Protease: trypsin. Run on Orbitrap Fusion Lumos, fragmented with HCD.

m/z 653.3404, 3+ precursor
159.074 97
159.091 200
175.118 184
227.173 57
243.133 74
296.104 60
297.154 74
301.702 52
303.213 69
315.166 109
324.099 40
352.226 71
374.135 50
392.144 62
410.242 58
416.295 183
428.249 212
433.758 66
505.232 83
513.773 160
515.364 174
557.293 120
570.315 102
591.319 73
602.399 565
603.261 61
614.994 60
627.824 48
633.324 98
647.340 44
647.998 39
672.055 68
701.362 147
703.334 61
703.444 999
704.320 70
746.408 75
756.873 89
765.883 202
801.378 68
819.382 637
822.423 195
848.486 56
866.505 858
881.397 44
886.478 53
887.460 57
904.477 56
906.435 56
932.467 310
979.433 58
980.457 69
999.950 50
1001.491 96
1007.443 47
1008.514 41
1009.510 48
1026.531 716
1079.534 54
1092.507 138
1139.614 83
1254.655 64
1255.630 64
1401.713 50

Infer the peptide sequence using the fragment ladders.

The neutral mass of the precursor (m/z 653.3404, 3+) is 1956.999 Da.

y series (read from the C-terminus; start 19.018, water plus a proton):
y1 175.118: +156.100 = R
y2 303.213: +128.095 = K
y3 416.295: +113.082 = L/I
y4 515.364: +99.069 = V
y5 602.399: +87.035 = S
y6 703.444: +101.045 = T
y7 866.505: +163.061 = Y
y8 1026.531: +160.026 = C(+57.02)
y9 1139.614: +113.083 = L/I
y10 1254.655: +115.041 = D
y11 1401.713: +147.058 = F
Delta mass, final y ion to intact peptide (MH+): 556.29 = a gap of unknown composition

The b ladder begins at 1.007 (a proton) and is read from the N-terminus:
b(n) 315.166: +314.159 = tentatively K + W, order unknown
b(n) 428.249: +113.083 = L/I
b(n) 557.293: +129.044 = E
b(n) 819.382: +262.089 = tentatively D + F, or M + M, order unknown
b(n) 932.467: +113.085 = L/I
b(n) 1092.507: +160.040 = C(+57.02)

These steps get as far as <gap 314.159>LEFDLC(+57.02)YTSVLKR, leaving the gaps open. Read L as L or I.

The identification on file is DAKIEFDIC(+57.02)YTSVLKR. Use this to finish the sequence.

The gap of 314.159 is DAK, calculated 314.159.
Total: 1956.998 Da calculated, 1956.999 Da from the precursor.

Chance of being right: 99%
What each peak is: 175.118 -> y_1; 303.213 -> y_2; 416.295 -> y_3; 515.364 -> y_4; 602.399 -> y_5; 301.702 -> y_5²⁺; 703.444 -> y_6; 352.226 -> y_6²⁺; 866.505 -> y_7; 433.758 -> y_7²⁺; 1026.531 -> y_8; 513.773 -> y_8²⁺; 1139.614 -> y_9; 570.315 -> y_9²⁺; 1254.655 -> y_10; 627.824 -> y_10²⁺; 1401.713 -> y_11; 701.362 -> y_11²⁺; 765.883 -> y_12²⁺; 822.423 -> y_13²⁺; 886.478 -> y_14²⁺; 591.319 -> y_14³⁺; 614.994 -> y_15³⁺; 315.166 -> b_3; 428.249 -> b_4; 557.293 -> b_5; 819.382 -> b_7; 932.467 -> b_8; 1092.507 -> b_9; 848.486 -> y_7-H2O; 1008.514 -> y_8-H2O; 1009.510 -> y_8-NH3; 756.873 -> y_12-H2O²⁺; 297.154 -> b_3-H2O; 410.242 -> b_4-H2O; 801.378 -> b_7-H2O; 159.074 -> a_2; 904.477 -> a_8; 647.340 -> precursor-H2O³⁺; 243.133 -> int(IE); 296.104 -> int(C(+57.02)Y-CO); 324.099 -> int(C(+57.02)Y); 374.135 -> int(EFD-H2O); 392.144 -> int(EFD)